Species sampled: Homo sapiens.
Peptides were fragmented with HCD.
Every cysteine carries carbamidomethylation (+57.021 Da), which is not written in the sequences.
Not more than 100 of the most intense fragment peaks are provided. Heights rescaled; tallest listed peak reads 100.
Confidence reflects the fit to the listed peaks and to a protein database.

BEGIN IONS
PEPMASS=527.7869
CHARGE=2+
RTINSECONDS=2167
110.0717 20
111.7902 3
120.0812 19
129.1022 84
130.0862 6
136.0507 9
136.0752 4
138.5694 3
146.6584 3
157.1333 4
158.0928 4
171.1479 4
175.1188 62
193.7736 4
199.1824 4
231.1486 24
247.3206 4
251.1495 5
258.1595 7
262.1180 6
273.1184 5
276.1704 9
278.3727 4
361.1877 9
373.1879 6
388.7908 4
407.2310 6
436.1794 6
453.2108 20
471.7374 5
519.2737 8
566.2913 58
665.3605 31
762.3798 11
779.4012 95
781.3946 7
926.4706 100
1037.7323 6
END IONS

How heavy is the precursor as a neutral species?
It comes to 1053.559 Da, via (m/z − 1.00728) × 2.

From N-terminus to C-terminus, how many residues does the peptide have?
The peptide is 8 residues long.

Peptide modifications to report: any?
No.

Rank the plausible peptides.
KFNVLYDR - near certain

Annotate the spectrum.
{"y1": 175.12, "y3": 453.21, "y4": 566.29, "y5": 665.36, "y6": 779.40, "y7": 926.47, "b2": 276.17, "y1-17": 158.09, "y2-17": 273.12, "y3-17": 436.18, "y6-17": 762.38, "b2-18": 258.16, "b3-17": 373.19, "precursor-17^2": 519.27, "int. FN": 262.12, "int. FNV": 361.19, "imm(F)": 120.08, "imm(Y)": 136.08}

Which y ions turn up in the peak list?
y1, y3, y4, y5, y6 and y7.